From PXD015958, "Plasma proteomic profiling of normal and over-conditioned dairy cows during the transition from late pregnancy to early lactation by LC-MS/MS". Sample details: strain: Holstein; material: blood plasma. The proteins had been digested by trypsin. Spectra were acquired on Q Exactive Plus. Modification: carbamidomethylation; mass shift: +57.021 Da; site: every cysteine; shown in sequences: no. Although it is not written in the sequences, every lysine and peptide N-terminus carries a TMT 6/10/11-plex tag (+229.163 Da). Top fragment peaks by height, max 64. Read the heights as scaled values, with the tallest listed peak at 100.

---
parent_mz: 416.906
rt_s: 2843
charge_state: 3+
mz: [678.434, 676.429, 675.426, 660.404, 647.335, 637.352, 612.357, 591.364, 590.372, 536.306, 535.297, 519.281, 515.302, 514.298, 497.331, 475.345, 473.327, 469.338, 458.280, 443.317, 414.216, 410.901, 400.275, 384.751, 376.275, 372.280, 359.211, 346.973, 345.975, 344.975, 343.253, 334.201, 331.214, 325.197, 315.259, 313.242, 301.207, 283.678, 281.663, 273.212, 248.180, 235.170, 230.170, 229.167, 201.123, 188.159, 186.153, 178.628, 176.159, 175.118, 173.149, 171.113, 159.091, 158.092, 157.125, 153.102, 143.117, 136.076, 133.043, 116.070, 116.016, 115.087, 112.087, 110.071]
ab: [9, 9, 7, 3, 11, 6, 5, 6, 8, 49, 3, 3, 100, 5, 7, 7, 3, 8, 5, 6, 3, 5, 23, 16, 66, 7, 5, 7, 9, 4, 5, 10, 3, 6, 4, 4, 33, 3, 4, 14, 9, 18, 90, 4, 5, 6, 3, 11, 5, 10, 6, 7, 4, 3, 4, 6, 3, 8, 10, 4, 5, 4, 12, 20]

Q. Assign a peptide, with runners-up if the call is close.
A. AVDPTCK 99%

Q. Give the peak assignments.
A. b3 at 515.302, whole tag at 230.170, y1 at 376.275, y2 at 536.306, b1 at 301.207, b2 at 400.275, a1 at 273.212, imm(C(cam)) at 133.043, a2 at 372.280, y3 at 637.352, b4 at 612.357, p-H2O(3+) at 410.901, y2-NH3 at 519.281

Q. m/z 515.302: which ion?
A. The m/z 515.302 peak is b3, meaning the first 3 residues (AVD), charge 1+.

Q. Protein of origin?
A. Ig-like domain-containing protein (A0A3Q1M3L6), residues 122 to 128.

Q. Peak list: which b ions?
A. b1, b2, b3 and b4.

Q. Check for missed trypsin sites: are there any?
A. Missed cleavages: none.